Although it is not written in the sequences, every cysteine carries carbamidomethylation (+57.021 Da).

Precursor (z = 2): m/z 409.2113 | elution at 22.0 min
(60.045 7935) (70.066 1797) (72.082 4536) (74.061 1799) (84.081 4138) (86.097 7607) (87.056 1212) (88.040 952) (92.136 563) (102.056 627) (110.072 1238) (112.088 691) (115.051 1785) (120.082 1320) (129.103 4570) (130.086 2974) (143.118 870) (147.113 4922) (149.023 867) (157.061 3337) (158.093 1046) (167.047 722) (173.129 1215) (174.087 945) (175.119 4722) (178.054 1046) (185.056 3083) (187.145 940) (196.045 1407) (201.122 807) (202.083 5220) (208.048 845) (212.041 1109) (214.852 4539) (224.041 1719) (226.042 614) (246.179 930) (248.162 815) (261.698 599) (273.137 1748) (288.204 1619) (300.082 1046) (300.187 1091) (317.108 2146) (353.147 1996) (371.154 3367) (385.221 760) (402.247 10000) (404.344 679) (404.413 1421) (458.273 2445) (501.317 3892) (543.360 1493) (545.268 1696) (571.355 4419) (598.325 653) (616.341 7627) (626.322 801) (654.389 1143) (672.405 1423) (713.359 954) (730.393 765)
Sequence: SNDVNIR, confident, 99%
Modified residues: none; Molecular formula: C32H56N12O13; Monoisotopic mass: 816.4090 Da; Precursor mass error: -1.1 ppm; Backbone bonds with an ion: 6 of 6; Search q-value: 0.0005; Source protein: GID complex subunit 5 (VID28, P40547); Protein positions: 297-303; Species: Saccharomyces cerevisiae; Precursor neutral mass: 816.408 Da
Interpreted peaks: 60.05 [a_1]; 72.08 [V immonium]; 86.10 [L/I immonium]; 87.06 [N immonium]; 88.04 [D immonium]; 112.09 [R-NH3 immonium]; 158.09 [y_1-NH3]; 174.09 [a_2]; 175.12 [y_1]; 185.06 [b_2-NH3]; 202.08 [b_2]; 288.20 [y_2]; 300.08 [b_3-NH3]; 317.11 [b_3]; 385.22 [y_3-NH3]; 402.25 [y_3]; 501.32 [y_4]; 598.33 [y_5-H2O]; 616.34 [y_5]; 713.36 [y_6-NH3]; 730.39 [y_6]

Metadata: The specimen is from Saccharomyces cerevisiae. Conditions of this sample: strain: VBD2070; material: meiotic cells; genotype: ndt80 deletion, Exo1-TAP, inducible CDC5; treatment: CDC5 induction; time: 8 h 15 min in meiosis (1 h 15 min after CDC5 induction); medium: sporulation medium; extract: Exo1-TAP pull-down, excised gel band. Proteins were subjected to digestion with trypsin. The instrument was Q Exactive HF-X, and the fragmentation method was HCD.